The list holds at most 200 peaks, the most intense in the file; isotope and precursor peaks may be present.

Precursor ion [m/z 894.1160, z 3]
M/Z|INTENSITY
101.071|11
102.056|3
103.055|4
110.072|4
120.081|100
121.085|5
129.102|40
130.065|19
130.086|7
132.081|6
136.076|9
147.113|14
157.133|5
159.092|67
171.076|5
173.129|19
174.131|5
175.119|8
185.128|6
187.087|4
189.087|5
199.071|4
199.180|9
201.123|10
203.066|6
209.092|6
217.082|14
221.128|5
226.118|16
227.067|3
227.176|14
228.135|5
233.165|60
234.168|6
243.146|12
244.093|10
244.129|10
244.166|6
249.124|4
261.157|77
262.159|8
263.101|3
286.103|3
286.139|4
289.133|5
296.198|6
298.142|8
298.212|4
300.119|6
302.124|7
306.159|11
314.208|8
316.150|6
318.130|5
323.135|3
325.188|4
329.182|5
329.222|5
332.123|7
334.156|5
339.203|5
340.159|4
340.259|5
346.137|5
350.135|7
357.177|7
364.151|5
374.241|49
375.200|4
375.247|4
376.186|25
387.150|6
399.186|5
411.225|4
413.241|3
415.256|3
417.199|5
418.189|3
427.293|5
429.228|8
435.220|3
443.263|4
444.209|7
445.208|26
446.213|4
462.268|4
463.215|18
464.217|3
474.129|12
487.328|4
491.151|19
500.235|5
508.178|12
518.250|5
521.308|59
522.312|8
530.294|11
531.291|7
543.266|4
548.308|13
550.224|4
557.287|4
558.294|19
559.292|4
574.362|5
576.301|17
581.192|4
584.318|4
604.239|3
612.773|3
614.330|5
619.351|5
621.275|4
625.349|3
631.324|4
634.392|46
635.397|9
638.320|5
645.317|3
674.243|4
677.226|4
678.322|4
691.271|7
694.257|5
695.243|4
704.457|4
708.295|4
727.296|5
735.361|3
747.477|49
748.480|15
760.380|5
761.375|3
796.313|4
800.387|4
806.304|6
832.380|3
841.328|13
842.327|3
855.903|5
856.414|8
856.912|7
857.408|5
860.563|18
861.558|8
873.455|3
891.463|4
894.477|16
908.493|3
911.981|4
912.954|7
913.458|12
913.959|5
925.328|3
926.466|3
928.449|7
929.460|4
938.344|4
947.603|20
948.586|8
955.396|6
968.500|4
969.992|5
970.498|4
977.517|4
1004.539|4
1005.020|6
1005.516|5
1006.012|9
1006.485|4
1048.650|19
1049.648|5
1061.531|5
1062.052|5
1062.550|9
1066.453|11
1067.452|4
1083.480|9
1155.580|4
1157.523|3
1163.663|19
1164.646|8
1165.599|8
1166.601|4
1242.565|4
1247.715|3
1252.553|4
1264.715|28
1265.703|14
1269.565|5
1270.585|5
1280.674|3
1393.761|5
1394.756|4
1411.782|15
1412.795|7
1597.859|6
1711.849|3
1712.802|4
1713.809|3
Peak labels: 147.113 = y1 +K, 374.241 = y3 +LN, 521.308 = y4 +F, 634.392 = y5 +L, 747.477 = y6 +I, 860.563 = y7 +I, 947.603 = y8 +S, 1048.650 = y9 +T, 1163.663 = y10 +D, 1264.715 = y11 +T, 1411.782 = y12 +F, 1597.859 = y13 +W, 977.517 = y16++ +NNK, 261.157 = b2 +LF, 376.186 = b3 +D, 463.215 = b4 +S, 576.301 = b5 +I, 727.296 = b6 +C(+47.98), 841.328 = b7 +N, 955.396 = b8 +N, 1083.480 = b9 +K, 1269.565 = b10 +W, 129.102 = y1-H2O, 130.086 = y1-NH3, 244.129 = y2-NH3, 1393.761 = y12-H2O, 911.981 = y15-NH3++, 243.146 = b2-H2O, 445.208 = b4-H2O, 558.294 = b5-H2O, 938.344 = b8-NH3, 1066.453 = b9-NH3, 1252.553 = b10-NH3, 233.165 = a2, 435.220 = a4, 548.308 = a5, 171.076 = internal TS-H2O, 173.129 = internal SI-CO, 189.087 = internal TS, 199.071 = internal TD-H2O, 199.180 = internal II-CO, 201.123 = internal SI, 203.066 = internal DS, 217.082 = internal TD, 221.128 = internal FT-CO, 227.176 = internal II, 228.135 = internal LN, 249.124 = internal FT, 263.101 = internal FD, 296.198 = internal SII-H2O, 298.142 = internal DSI-H2O, 300.119 = internal TDT-H2O, 306.159 = internal WF-CO, 314.208 = internal SII, 316.150 = internal DSI, 318.130 = internal TDT, 332.123 = internal FDS-H2O, 334.156 = internal WF, 340.259 = internal IIL, 346.137 = internal FTD-H2O, 350.135 = internal FDS, 364.151 = internal FTD, 375.200 = internal FLN, 415.256 = internal TSII, 417.199 = internal DTSI, 427.293 = internal SIIL, 487.328 = internal IILF, 508.178 = internal C(+47.98)NNK, 543.266 = internal NNKW, 120.081 = immonium F, 159.092 = immonium W, 121.085 = immonium F M+1, 174.131 = internal SI-CO M+1, 234.168 = a2 M+1, 262.159 = b2 M+1, 375.247 = y3 M+1, 446.213 = b4-H2O M+1, 464.217 = b4 M+1, 522.312 = y4 M+1, 635.397 = y5 M+1, 748.480 = y6 M+1, 842.327 = b7 M+1, 861.558 = y7 M+1, 1049.648 = y9 M+1, 1067.452 = b9-NH3 M+1, 1394.756 = y12-H2O M+1, 1412.795 = y12 M+1
Match: LFDSIC(+47.98)NNKWFTDTSIILFLNK
Estimated probability: 0.85
Mods: trioxidation on C6; Elemental formula: C123H186N28O37S; Monoisotopic mass: 2679.3254 Da; Share of listed intensity explained: 66%; Cleavages seen: 19 of 21; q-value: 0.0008; Residues whose order the peaks leave open: L1-F2, L20-N21

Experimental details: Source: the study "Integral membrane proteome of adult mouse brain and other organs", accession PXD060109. The sample under study is from Mus musculus. Sample conditions: genotype: wild type; material: forebrain; extract: integral membrane fraction (carbonate-extracted); time: adult. Enzyme: trypsin.